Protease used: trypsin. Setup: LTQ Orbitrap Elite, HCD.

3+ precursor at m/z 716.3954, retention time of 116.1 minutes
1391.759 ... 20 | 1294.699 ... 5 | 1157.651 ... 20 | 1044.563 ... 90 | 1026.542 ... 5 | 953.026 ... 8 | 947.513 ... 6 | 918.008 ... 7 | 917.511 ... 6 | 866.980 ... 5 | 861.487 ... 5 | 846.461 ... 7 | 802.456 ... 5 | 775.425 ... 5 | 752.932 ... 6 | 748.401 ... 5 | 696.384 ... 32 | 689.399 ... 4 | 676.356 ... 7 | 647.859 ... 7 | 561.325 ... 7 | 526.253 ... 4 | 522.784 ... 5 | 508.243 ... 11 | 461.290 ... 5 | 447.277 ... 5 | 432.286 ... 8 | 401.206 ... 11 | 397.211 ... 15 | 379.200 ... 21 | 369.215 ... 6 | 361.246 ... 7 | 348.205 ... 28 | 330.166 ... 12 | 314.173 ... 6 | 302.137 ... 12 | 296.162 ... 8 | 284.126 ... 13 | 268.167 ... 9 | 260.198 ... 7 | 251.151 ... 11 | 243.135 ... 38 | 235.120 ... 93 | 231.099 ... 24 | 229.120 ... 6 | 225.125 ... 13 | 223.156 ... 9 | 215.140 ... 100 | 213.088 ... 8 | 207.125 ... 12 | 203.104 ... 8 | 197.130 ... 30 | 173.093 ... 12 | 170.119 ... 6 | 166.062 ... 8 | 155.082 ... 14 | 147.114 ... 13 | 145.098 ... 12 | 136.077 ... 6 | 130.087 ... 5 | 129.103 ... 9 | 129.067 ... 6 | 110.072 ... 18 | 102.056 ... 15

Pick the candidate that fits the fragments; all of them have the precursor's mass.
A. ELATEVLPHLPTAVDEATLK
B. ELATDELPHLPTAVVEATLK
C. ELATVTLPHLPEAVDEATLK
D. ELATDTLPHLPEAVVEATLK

A, sequence ELATEVLPHLPTAVDEATLK. Match counts for b and y ions: 23 for A, 10 for B, 13 for C and 10 for D.

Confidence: confident, 99%
Peak labels:
215.140: a2
235.120: internal-PH
1044.563: y10
243.135: b2
696.384: y13++
348.205: internal-LPH
231.099: internal-TE
1391.759: y13
1157.651: y11
110.072: imm H
102.056: a1
397.211: b4-H2O
155.082: internal-AT-H2O
147.114: y1
225.125: b2-H2O
284.126: internal-ATE-H2O
302.137: internal-ATE
173.093: internal-AT
330.166: y6-NH3++
207.125: internal-PH-CO
145.098: internal-AT-CO
251.151: internal-HL
401.206: internal-ATEV
129.103: y1-H2O
223.156: internal-HL-CO
213.088: internal-TE-H2O
203.104: internal-TE-CO
296.162: b3-H2O
953.026: y18++
432.286: y4
918.008: y17++ iso1
260.198: y2
561.325: y5
676.356: y6
846.461: y8
647.859: y12++
361.246: y3
229.120: internal-EV
369.215: internal-PTAV
752.932: y14++
314.173: b3
947.513: y9
917.511: y17++
775.425: y7
130.087: y1-NH3
447.277: internal-VLPH
1026.542: y10-H2O
522.784: y10++
1294.699: y12
461.290: internal-LPHL
802.456: y15++
866.980: y16++
526.253: b5-H2O